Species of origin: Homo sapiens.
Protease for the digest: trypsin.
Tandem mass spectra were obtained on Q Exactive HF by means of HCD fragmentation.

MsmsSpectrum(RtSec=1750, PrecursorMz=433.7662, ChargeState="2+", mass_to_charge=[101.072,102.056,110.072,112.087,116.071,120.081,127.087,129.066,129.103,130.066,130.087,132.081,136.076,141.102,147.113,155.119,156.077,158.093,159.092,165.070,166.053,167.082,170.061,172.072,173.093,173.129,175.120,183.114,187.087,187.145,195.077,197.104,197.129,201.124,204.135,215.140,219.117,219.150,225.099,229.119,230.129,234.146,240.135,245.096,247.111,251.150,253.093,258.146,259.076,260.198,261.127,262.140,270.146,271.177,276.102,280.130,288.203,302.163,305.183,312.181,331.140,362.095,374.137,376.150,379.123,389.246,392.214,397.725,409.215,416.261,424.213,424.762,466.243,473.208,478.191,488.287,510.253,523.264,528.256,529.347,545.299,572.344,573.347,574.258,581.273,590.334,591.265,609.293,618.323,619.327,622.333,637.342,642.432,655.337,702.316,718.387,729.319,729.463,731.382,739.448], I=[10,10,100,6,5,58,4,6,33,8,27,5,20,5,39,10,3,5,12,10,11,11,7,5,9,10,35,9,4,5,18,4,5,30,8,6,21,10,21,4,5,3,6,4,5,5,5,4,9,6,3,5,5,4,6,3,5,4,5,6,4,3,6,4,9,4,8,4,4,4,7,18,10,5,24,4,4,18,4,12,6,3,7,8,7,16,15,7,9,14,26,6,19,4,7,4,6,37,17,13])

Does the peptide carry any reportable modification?
No, none.

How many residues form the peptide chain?
8 amino acid residues.

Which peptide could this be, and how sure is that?
1. HSIAGIIR (confidence 99%)

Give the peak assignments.
ion	m/z
y1	175.120
y2	288.203
y5	529.347
y6	642.432
y7	729.463
b2	225.099
b5	466.243
y1-NH3	158.093
y2-NH3	271.177
a2	197.104
p-H2O++	424.762
Imm-H	110.072
Imm-R-NH3	112.087

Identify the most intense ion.
m/z 110.072 is assigned as Imm-H, that is, the immonium ion of histidine.

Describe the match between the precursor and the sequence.
Computed m/z 433.7640, giving +5.1 ppm error.

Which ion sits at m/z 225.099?
The identity of the m/z 225.099 peak is b2: the first 2 residues (HS), charge 1+.